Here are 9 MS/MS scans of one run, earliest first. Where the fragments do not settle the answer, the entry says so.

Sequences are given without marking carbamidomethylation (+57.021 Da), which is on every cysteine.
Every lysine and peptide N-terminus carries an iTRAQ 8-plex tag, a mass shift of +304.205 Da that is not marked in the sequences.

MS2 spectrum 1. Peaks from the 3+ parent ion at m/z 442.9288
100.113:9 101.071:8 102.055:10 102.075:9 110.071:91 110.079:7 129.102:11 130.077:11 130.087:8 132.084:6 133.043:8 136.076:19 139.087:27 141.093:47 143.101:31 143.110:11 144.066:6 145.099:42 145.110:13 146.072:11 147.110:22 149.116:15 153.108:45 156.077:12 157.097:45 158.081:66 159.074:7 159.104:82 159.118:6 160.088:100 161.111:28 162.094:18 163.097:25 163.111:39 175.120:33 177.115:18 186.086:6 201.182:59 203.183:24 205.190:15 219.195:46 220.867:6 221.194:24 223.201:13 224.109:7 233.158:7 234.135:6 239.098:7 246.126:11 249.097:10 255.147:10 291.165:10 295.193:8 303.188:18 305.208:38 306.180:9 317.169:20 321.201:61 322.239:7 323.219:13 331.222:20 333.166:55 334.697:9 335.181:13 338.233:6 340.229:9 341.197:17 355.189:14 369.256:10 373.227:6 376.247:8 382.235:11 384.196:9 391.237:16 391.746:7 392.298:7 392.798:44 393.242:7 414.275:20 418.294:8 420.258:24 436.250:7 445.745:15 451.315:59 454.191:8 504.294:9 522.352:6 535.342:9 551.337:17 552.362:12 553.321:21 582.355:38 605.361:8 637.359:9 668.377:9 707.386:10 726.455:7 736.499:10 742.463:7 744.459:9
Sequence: unidentified

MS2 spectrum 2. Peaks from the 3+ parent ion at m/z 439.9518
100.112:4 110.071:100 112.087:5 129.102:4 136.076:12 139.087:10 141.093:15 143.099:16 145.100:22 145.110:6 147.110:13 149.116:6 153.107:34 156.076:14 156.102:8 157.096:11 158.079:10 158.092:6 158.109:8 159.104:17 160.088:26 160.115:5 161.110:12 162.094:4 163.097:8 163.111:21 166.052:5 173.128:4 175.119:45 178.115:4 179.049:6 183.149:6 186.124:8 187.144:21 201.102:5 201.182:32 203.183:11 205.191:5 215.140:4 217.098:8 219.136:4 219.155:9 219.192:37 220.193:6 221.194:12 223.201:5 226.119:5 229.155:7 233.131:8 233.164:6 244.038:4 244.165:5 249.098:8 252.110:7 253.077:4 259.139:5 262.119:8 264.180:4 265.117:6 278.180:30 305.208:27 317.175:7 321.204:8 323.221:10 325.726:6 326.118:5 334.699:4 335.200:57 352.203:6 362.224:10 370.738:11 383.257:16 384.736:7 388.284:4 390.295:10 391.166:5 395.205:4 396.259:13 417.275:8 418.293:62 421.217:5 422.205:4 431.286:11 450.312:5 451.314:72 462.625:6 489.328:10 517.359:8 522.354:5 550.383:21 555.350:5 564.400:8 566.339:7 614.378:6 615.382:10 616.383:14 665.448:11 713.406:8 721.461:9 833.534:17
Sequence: no reliable match

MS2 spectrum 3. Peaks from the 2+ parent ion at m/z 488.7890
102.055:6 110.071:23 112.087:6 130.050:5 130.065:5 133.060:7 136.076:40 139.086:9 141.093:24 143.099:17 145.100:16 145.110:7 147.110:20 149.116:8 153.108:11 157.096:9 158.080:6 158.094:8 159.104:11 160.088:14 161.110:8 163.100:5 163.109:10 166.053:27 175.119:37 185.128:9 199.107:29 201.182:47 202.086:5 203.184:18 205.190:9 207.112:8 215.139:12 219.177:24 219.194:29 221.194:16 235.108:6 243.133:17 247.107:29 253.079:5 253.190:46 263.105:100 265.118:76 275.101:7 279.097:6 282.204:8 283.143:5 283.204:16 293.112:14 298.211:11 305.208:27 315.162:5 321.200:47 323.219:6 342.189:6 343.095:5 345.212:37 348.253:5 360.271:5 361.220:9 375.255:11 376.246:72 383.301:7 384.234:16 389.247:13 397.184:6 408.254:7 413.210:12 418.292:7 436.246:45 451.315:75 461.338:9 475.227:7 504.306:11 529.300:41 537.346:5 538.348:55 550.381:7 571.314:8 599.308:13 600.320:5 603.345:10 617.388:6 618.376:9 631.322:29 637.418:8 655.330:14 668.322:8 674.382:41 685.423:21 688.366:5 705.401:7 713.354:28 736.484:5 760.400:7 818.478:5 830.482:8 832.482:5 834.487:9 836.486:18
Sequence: unidentified

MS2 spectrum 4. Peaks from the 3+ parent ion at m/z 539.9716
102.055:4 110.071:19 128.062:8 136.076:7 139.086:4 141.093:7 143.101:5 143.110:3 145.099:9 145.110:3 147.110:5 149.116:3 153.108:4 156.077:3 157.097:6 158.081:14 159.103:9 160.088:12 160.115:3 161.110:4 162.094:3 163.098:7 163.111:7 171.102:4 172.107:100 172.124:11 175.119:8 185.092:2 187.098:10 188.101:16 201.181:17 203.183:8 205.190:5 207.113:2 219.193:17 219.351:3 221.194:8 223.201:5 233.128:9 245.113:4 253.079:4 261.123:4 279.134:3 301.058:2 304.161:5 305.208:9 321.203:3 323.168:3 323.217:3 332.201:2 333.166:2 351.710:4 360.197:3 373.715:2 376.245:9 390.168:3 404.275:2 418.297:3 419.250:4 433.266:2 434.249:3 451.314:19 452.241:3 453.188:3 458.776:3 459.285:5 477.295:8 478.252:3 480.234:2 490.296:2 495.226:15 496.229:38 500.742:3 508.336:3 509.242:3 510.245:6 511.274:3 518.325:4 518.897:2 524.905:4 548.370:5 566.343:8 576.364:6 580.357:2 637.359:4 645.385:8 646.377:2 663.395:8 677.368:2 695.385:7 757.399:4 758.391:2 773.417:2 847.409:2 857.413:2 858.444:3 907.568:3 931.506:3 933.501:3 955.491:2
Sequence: ATVSPYEDK (confident, 98%)
Calculated monoisotopic mass: 1616.8871 Da
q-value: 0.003
Explained peaks: 451.314: y1+ | 376.245: b1+ | 305.208: cleaved tag | 566.343: y2+ | 477.295: b2+ | 645.385: b4-H2O+ | 663.395: b4+ | 136.076: imm(Y) | 695.385: y3+ | 576.364: b3+ | 459.285: b2-H2O+ | 548.370: a3+ | 102.055: imm(E) | 858.444: y4+ | 478.252: y5++ | 677.368: y3-H2O+ | 955.491: y5+

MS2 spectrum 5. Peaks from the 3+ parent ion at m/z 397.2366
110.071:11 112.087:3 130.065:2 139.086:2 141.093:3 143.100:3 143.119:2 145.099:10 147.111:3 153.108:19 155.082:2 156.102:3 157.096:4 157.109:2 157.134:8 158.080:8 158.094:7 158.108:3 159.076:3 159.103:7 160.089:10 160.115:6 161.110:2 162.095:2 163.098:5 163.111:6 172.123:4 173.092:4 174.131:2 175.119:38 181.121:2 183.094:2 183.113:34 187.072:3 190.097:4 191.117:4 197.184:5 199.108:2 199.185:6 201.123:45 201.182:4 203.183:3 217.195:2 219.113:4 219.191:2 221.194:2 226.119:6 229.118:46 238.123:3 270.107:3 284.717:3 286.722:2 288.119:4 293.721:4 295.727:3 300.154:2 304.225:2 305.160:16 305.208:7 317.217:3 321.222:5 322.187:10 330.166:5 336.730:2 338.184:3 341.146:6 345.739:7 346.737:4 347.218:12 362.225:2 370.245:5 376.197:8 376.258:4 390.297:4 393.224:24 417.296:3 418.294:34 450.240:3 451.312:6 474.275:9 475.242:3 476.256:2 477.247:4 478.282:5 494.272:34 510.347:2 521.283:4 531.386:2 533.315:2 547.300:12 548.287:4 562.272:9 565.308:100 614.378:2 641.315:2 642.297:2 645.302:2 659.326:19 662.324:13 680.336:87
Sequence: LIPSHYR (fairly confident, 85%); or anything else (doubtful, 15%)
Calculated monoisotopic mass: 1188.6922 Da
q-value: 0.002
Explained peaks: 175.119: y1+ | 418.294: b1+ | 659.326: y5+ | 110.071: imm(H) | 562.272: y4+ | 158.094: y1-NH3+ | 330.166: y5++ | 390.297: a1+ | 475.242: y3+ | 238.123: y3++ | 112.087: imm(R-NH3) | 338.184: y2+ | 642.297: y5-NH3+ | 157.109: y1-H2O+ | 641.315: y5-H2O+ | 531.386: b2+

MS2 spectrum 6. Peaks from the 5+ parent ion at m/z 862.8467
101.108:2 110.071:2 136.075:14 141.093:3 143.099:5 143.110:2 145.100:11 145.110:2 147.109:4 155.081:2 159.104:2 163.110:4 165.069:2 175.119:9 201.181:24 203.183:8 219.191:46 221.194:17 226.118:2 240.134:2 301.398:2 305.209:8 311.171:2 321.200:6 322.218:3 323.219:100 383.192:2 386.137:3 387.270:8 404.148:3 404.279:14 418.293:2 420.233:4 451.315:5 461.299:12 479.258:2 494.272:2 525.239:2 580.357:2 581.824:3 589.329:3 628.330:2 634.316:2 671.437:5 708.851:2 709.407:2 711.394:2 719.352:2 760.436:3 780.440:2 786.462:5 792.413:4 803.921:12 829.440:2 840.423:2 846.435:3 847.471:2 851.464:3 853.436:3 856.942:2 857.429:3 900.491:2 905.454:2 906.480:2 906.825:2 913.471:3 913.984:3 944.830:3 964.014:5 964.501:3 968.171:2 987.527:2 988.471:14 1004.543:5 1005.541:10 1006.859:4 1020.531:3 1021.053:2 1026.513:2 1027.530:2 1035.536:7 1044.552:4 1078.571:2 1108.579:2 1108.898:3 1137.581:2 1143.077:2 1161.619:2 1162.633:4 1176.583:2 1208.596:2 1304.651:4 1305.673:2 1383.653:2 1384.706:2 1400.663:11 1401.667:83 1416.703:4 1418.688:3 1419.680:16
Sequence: VGPIDNSGYSNADKEDITLEYKPQEGTTAER (confident, 99%)
Calculated monoisotopic mass: 4309.2118 Da
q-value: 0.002
Explained peaks: 136.075: imm(Y) | 404.279: b1+ | 988.471: y9+ | 461.299: b2+ | 1005.541: b14-NH3++ | 175.119: y1+ | 305.209: cleaved tag | 671.437: b4+ | 786.462: b5+ | 964.014: y14++ | 1044.552: b8+ | 792.413: y11++ | 1020.531: y15++ | 913.471: y13++ | 856.942: y12++ | 900.491: b6+ | 968.171: y20+++ | 634.316: y6+ | 1108.579: y24+++ | 1027.530: b8-NH3+ | 987.527: b7+ | 1078.571: b15++ | 1137.581: y25+++

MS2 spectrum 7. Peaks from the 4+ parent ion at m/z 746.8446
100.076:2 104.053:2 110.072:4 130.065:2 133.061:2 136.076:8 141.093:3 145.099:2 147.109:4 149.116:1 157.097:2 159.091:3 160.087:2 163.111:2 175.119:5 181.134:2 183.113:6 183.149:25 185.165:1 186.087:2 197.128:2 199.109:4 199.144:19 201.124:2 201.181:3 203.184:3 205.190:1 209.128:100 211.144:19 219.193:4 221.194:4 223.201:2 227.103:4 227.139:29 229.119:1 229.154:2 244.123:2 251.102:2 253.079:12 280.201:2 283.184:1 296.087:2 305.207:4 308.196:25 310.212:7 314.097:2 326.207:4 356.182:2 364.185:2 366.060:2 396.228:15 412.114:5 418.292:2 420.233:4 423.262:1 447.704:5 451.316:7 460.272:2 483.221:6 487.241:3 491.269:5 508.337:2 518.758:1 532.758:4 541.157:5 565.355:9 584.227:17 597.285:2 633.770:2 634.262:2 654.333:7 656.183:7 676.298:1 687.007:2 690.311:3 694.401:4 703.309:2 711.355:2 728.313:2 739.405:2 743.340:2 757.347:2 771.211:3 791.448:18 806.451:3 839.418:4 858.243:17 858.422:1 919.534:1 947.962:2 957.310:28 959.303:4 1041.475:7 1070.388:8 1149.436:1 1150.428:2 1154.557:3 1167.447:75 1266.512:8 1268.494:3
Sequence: DAYGQNDIDDSM[Oxidation]ICAGM[Oxidation]PEGGK (fairly confident, 90%)
Calculated monoisotopic mass: 2983.3459 Da
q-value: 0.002
Explained peaks: 791.448: y5+ | 396.228: y5++ | 565.355: y3+ | 136.076: imm(Y) | 451.316: y1+ | 654.333: b3+ | 491.269: b2+ | 420.233: b1+ | 839.418: b5+ | 694.401: y4+ | 508.337: y2+ | 104.053: imm(M) | 711.355: b4+ | 283.184: y3++

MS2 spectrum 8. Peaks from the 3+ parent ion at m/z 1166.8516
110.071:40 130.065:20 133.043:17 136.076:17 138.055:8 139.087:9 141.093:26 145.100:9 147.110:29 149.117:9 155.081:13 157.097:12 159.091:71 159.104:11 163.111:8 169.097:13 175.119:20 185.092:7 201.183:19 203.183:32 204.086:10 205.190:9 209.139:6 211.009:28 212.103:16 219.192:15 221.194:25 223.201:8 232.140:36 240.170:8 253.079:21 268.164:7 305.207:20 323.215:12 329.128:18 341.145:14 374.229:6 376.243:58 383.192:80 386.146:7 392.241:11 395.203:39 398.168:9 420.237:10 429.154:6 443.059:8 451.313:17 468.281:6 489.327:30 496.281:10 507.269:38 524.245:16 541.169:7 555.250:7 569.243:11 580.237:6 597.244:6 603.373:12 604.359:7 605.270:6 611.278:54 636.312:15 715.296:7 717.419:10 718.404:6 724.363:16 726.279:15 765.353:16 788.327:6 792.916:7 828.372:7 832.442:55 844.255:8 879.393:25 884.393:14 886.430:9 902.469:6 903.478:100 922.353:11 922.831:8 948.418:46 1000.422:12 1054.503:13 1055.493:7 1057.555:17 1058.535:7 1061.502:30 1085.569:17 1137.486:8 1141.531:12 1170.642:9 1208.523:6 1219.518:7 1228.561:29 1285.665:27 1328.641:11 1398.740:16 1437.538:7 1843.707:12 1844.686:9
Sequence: unidentified

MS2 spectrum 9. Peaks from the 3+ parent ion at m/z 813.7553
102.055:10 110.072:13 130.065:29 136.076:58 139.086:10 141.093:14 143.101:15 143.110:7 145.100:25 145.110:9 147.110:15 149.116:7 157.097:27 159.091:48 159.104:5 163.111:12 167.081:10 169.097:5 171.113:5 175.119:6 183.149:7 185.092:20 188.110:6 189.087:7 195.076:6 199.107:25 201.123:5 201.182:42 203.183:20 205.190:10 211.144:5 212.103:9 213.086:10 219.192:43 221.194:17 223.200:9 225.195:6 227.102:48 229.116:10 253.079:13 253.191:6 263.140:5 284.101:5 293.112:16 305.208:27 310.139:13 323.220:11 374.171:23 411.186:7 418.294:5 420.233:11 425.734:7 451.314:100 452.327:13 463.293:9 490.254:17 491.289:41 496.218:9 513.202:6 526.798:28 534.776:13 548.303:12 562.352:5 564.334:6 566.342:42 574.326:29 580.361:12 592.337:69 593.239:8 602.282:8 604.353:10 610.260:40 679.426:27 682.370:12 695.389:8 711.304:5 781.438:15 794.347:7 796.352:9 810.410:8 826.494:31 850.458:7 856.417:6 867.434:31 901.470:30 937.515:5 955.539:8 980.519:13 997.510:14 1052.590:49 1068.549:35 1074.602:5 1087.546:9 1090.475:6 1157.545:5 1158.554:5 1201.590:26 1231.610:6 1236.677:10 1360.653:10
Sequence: FTEVSEAYEVLGDDEK (confident, 99%)
Calculated monoisotopic mass: 2438.2314 Da
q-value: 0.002
Explained peaks: 451.314: y1+ | 136.076: imm(Y) | 1068.549: b7+ | 867.434: y5+ | 781.438: b4+ | 997.510: b6+ | 980.519: y6+ | 682.370: b3+ | 580.361: y2+ | 1360.653: b9+ | 102.055: imm(E) | 810.410: y4+ | 695.389: y3+ | 850.458: b5-H2O+ | 1231.610: b8+ | 562.352: y2-H2O+

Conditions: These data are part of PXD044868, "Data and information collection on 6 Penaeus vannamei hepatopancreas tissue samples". The origin of the sample is Penaeus vannamei. Experimental condition: material: hepatopancreas; treatment: white spot syndrome virus infection; time: 12 h post infection. Digestion: trypsin. Instrument = Q Exactive HF.